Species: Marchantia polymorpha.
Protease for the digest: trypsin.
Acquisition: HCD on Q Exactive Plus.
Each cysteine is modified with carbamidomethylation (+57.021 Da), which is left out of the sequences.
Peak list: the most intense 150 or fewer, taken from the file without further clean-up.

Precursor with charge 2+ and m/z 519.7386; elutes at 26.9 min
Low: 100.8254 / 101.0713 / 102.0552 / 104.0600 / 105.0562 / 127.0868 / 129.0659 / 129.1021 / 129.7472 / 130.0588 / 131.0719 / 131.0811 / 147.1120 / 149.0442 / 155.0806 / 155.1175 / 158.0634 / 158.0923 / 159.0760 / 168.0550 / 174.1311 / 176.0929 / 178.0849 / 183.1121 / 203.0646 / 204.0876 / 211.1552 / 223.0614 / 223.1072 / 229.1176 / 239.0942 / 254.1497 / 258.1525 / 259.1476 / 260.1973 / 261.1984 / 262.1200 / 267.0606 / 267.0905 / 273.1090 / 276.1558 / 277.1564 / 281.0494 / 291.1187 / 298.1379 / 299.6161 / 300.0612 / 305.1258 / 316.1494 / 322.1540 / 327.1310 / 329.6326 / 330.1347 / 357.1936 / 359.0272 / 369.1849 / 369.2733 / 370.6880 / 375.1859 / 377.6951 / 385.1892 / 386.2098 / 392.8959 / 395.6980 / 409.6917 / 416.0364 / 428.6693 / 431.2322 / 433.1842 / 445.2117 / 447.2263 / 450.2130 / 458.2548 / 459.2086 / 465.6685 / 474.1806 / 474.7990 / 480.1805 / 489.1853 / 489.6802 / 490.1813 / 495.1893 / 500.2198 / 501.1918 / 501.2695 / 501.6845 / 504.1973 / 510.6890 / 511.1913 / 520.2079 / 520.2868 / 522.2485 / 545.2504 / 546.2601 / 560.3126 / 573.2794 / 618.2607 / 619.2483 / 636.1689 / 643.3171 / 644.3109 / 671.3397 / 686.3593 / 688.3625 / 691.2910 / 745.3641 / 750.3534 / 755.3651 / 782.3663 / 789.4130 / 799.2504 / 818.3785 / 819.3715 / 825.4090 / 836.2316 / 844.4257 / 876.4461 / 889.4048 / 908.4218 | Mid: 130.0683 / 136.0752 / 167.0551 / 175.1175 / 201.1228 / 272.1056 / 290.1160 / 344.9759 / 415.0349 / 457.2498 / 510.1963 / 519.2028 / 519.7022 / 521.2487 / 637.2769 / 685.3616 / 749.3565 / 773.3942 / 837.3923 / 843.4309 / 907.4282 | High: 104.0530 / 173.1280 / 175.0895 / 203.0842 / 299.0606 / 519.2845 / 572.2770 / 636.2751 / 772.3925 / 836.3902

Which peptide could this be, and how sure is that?
MASIDAQM[Oxidation]R
Estimated probability: 0.99

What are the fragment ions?
101.07 is Imm-Q | 104.05 is Imm-M | 105.06 is Imm-M iso1 | 131.08 is internal AS-CO | 158.09 is y1-NH3 | 159.08 is internal AS | 173.13 is internal SI-CO | 174.13 is internal SI-CO iso1 | 175.09 is a2 | 175.12 is y1 | 176.09 is a2 iso1 | 183.11 is internal SI-H2O | 201.12 is internal SI | 203.08 is b2 | 204.09 is b2 iso1 | 229.12 is internal ID | 262.12 is a3 | 272.11 is b3-H2O | 273.11 is b3-H2O iso1 | 290.12 is b3 | 291.12 is b3 iso1 | 298.14 is internal SID-H2O | 305.13 is y2-NH3 | 316.15 is internal SID | 322.15 is y2 | 375.19 is y6++ | 385.19 is b4-H2O | 409.69 is y7-H2O++ | 433.18 is y3-NH3 | 445.21 is y8-H2O++ | 450.21 is y3 | 457.25 is y4-CH4SO | 458.25 is y4-CH4SO iso1 | 500.22 is b5-H2O | 572.28 is y5-CH4SO | 573.28 is y5-CH4SO iso1 | 618.26 is y5-H2O | 619.25 is y5-NH3 | 636.28 is y5 | 637.28 is y5 iso1 | 685.36 is y6-CH4SO | 686.36 is y6-CH4SO iso1 | 749.36 is y6 | 750.35 is y6 iso1 | 772.39 is y7-CH4SO | 773.39 is y7-CH4SO iso1 | 818.38 is y7-H2O | 819.37 is y7-NH3 | 836.39 is y7 | 837.39 is y7 iso1 | 843.43 is y8-CH4SO | 907.43 is y8

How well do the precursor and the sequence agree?
Error -0.7 ppm vs. calculated m/z 519.7390.

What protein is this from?
phosphoenolpyruvate carboxylase (AXG93_2442s1010, A0A176VE82), residues 276 to 284.